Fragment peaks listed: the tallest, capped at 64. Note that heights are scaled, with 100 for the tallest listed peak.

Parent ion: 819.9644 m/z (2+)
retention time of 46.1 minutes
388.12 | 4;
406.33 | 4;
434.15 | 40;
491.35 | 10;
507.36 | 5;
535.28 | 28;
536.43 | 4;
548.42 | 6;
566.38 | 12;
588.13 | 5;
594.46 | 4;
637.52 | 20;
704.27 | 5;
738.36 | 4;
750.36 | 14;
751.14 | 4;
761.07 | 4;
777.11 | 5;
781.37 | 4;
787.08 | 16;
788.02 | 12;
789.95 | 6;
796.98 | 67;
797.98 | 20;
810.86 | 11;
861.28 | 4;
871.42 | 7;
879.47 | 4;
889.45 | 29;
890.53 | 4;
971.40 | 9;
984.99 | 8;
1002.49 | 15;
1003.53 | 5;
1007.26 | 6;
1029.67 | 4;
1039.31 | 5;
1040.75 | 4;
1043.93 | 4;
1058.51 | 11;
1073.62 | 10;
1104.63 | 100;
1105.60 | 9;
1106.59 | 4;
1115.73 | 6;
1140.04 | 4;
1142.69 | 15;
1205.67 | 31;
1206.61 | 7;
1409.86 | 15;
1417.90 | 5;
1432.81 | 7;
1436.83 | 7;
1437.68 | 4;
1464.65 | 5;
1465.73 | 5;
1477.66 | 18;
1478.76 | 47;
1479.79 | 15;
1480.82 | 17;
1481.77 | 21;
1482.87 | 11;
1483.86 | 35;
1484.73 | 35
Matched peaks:
y2 566.38
y3 637.52
y4 750.36
y5 879.47
y7 1104.63
y8 1205.67
b1 434.15
b2 535.28
b5 889.45
b6 1002.49
b7 1073.62
y2-18 548.42
b5-18 871.42
a1 406.33
a2 507.36
precursor-18^2+ 810.86
b2 iso1 536.43
b5 iso1 890.53
b6 iso1 1003.53
y7 iso1 1105.60
y8 iso1 1206.61
Best match: [+304.2071]-ETPQEIAS[+27.9949]K[+304.2071]
Posterior probability: 0.90
Could also be: -
Modifications: a TMTpro tag on the N-terminus, formylation on S8 and a TMTpro tag on K9
Elemental formula: C59[13C]14H121N13[15N]4O24
Precursor mass error: +1.3 ppm
Bond coverage: 6 of 8
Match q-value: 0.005
From protein: Sorbitol dehydrogenase (Sord, Q64442)
Position in protein: 227-235
Protein's organism: Mus musculus
Measured neutral mass: 1637.914 Da
Order not fixed by the main ion series: P3-Q4, S8-K9

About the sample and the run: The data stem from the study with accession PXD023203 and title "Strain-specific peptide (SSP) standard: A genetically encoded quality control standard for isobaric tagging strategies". The biological material was derived from Mus musculus. The sample: material: liver; mixed channels: liver from 8 mouse strains (129S1/SvImJ, A/J, C57BL/6J, CAST/EiJ, NOD/ShiLtJ, NZO/HlLtJ, PWK/PhJ, WSB/EiJ). Digested with trypsin. Acquisition details: instrument Orbitrap Eclipse, fragmentation CID. The fragment scans are low resolution (about ±0.5 m/z).